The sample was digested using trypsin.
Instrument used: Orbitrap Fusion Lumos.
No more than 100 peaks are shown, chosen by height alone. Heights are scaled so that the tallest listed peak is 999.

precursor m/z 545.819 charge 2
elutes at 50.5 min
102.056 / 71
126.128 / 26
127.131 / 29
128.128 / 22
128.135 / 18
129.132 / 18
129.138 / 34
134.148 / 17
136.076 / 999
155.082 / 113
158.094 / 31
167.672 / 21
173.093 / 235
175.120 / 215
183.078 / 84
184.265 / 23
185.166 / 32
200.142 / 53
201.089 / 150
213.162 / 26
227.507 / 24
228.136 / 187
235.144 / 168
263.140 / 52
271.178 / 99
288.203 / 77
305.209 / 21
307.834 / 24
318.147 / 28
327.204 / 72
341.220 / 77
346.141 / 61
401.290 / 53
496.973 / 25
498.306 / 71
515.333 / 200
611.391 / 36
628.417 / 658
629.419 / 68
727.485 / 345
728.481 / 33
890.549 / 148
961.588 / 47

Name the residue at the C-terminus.
Residue: arginine (R).

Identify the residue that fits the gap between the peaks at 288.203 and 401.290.
Difference 113.087, in line with leucine or isoleucine (L/I) (residue mass 113.084).

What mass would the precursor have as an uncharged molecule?
Computed: 1089.623 Da. Method: (m/z − 1.00728) × 2.

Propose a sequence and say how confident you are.
1) EAYVLNIIR: 99%

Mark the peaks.
175.120 y1, 288.203 y2, 401.290 y3, 515.333 y4, 628.417 y5, 727.485 y6, 890.549 y7, 961.588 y8, 201.089 b2, 158.094 y1-NH3, 271.178 y2-NH3, 498.306 y4-NH3, 611.391 y5-NH3, 183.078 b2-H2O, 346.141 b3-H2O, 102.056 a1, 173.093 a2, 185.166 internal VL-CO, 200.142 internal LN-CO, 213.162 internal VL, 228.136 internal LN, 235.144 internal YV-CO, 263.140 internal YV, 327.204 internal VLN, 341.220 internal LNI, 136.076 Imm-Y, 629.419 y5 iso1, 728.481 y6 iso1

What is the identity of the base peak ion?
Assignment for m/z 136.076: Imm-Y, i.e. the immonium ion of tyrosine.

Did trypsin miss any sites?
No.

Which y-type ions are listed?
y1, y2, y3, y4, y5, y6, y7 and y8.

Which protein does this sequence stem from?
Sodium/potassium-transporting ATPase subunit beta-1 (Atp1b1, P14094), residues 99 to 107.